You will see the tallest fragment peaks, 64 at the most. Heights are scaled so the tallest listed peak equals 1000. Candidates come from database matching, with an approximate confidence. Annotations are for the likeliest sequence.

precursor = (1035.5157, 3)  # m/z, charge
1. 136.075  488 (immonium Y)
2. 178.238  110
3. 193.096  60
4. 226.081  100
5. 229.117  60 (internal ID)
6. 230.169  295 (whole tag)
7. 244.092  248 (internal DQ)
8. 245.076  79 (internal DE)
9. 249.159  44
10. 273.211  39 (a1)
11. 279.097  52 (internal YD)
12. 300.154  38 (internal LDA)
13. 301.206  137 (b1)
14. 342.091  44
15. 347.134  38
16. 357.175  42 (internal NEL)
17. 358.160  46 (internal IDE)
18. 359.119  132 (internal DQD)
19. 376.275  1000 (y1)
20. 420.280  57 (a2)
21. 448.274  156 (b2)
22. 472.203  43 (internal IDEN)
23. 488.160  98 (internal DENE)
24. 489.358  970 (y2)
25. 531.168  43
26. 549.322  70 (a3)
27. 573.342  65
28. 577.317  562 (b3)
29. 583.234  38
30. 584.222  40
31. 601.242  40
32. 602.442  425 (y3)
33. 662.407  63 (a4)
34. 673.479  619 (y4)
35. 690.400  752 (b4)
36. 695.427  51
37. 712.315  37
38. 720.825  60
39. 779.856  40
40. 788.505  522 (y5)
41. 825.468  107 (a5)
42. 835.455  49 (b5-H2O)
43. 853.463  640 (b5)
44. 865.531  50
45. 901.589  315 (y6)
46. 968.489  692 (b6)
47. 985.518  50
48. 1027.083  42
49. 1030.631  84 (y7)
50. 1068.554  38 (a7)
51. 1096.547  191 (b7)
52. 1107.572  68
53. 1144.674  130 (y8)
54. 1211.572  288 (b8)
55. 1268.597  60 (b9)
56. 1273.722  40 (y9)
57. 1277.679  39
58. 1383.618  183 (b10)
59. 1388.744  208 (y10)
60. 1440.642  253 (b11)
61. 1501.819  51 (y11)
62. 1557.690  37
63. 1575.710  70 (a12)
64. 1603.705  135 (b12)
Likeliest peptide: (tmt)-AFELYDQDGN(deam)GYIDENELDALLK(tmt) 99%
PTMs: a TMT 6/10/11-plex tag on the N-terminus, deamidation on N10 and a TMT 6/10/11-plex tag on K23
Formula: C133[13C]8H212N28[15N]2O48
Calculated mass: 3103.5279 Da
Precursor error: -0.9 ppm
Matched intensity: 91%
Bond coverage: 22 of 22
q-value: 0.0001
Stretches of unproven order: none

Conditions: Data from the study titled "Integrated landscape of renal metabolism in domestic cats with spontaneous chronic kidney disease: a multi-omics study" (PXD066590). The sample under study is from Felis catus. Sample conditions: material: kidney cortex. Protease used: trypsin. The mass spectrometer used for acquisition was Orbitrap Fusion Lumos.